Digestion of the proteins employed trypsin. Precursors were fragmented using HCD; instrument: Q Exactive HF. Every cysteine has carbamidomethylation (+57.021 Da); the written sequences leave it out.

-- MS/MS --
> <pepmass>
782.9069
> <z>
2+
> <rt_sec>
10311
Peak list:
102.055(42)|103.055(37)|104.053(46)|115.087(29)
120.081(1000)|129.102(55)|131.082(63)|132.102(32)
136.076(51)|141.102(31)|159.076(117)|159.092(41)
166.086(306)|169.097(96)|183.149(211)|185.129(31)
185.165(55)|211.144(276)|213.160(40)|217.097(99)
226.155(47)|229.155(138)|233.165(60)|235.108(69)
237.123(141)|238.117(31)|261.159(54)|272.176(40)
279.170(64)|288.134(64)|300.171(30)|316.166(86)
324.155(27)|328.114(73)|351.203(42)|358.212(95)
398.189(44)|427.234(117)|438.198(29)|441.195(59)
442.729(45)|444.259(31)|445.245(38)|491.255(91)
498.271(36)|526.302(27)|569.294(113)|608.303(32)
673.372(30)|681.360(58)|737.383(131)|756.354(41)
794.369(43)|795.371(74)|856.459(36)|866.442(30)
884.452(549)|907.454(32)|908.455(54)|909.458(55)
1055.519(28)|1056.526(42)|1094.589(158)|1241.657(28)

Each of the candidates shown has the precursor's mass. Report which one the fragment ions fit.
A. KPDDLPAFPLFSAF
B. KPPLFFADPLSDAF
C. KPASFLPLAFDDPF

Option A, KPDDLPAFPLFSAF. Matched ions (b and y): 12 for A, 3 for B and 2 for C.

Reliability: 99%
Peak labels: 120.081 [imm. F], 884.452 [b8], 166.086 [y1], 211.144 [int(LP)], 183.149 [int(LP-CO)], 1094.589 [b10], 237.123 [y2], 737.383 [b7], 159.076 [int(SA)], 569.294 [b5], 217.097 [int(FS-H2O)], 169.097 [int(PA)], 358.212 [int(FPL)], 491.255 [b9++], 316.166 [int(PAF)], 328.114 [int(PDD)], 235.108 [int(FS)], 131.082 [int(SA-CO)], 233.165 [int(LF-CO)], 441.195 [int(PDDL)], 681.360 [y6], 261.159 [int(LF)], 226.155 [b2], 442.729 [b8++], 445.245 [int(PLFS)], 856.459 [a8], 141.102 [int(PA-CO)], 673.372 [int(PAFPLF)], 866.442 [b8-H2O], 438.198 [b4-H2O], 1241.657 [b11], 526.302 [int(PAFPL)], 324.155 [y3]